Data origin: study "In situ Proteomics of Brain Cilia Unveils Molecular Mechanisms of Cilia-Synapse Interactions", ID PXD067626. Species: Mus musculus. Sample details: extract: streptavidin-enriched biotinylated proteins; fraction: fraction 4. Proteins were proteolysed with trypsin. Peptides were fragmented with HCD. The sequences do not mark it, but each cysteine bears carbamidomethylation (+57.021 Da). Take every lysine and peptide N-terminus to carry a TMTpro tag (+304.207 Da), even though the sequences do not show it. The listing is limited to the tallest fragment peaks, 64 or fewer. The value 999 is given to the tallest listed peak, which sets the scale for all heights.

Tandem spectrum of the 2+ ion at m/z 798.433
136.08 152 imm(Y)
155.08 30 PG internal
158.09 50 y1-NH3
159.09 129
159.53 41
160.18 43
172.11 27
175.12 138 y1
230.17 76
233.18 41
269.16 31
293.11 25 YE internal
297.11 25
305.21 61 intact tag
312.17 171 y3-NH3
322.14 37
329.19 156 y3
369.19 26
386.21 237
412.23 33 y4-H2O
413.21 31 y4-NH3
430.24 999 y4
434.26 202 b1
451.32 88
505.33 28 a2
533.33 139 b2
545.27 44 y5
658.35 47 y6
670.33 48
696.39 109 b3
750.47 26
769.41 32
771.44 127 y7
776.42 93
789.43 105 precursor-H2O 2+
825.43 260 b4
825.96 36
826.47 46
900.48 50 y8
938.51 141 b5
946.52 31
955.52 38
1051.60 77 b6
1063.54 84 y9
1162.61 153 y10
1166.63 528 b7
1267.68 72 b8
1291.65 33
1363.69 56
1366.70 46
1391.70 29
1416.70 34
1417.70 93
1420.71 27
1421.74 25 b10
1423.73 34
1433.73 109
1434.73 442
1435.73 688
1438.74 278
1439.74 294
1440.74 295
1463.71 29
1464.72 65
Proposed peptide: EVYELLDTPGR
ID confidence: 99%
Close rivals: none in contention
Mods: only the fixed ones
Elemental formula: C65[13C]7H115N15[15N]2O23
Explained intensity: 52%
Bonds covered: 9 of 10
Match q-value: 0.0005
Source protein: Bifunctional phosphoribosylaminoimidazole carboxylase/phosphoribosylaminoimidazole succinocarboxamide synthetase (Paics, Q9DCL9)